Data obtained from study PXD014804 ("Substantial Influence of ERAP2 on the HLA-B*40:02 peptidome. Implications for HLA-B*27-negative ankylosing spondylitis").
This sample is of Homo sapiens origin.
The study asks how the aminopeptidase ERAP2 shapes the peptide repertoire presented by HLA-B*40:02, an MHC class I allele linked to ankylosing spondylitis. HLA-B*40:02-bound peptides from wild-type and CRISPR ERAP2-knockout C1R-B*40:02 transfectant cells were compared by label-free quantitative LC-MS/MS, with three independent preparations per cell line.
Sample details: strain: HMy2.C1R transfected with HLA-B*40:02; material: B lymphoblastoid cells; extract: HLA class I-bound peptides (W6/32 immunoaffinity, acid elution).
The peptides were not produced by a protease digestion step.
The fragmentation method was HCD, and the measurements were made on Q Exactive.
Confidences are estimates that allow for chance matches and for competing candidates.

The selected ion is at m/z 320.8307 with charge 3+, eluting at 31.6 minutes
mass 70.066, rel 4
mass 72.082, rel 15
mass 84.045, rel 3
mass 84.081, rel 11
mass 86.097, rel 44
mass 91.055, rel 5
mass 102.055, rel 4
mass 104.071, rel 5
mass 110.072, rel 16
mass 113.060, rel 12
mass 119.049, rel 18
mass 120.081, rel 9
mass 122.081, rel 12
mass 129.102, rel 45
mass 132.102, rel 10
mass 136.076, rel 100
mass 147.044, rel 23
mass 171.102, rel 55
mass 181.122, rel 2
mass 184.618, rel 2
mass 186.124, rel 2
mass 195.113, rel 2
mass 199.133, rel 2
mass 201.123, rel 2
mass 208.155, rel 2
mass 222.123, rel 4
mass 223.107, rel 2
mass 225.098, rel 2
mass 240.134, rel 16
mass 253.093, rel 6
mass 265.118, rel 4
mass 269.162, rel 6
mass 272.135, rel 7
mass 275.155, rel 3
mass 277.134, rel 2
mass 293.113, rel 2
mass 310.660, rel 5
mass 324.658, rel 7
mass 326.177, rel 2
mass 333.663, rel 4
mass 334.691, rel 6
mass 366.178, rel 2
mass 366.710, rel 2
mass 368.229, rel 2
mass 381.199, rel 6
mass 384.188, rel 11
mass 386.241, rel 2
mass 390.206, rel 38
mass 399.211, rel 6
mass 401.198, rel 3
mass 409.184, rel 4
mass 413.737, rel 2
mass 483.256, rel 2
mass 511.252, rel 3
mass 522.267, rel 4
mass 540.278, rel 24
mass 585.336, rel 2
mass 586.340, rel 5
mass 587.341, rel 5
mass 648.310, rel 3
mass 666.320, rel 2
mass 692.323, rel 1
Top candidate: YEKGVDHL
Confidence: 99%
Mods: none
Calculated mass: 959.4712 Da
Intensity explained: 53%
Taxon: Homo sapiens
Neutral mass: 959.470 Da
Residues the ladder does not order: none
Identified fragments: 136.08 (imm(Y)), 86.10 (imm(L/I)), 390.21 (y7-H2O++), 540.28 (y5), 110.07 (imm(H)), 72.08 (imm(V)), 384.19 (y3), 84.08 (imm(K-NH3)), 132.10 (y1), 269.16 (y2), 399.21 (y7++), 253.09 (internal DH), 334.69 (y6++), 522.27 (y5-H2O), 409.18 (internal GVDH), 265.12 (a2), 102.06 (imm(E)), 84.05 (imm(E-H2O)), 483.26 (y4), 366.18 (y3-H2O), 326.18 (y6-NH3++), 293.11 (b2), 225.10 (internal DH-CO), 186.12 (internal KG), 692.32 (b6)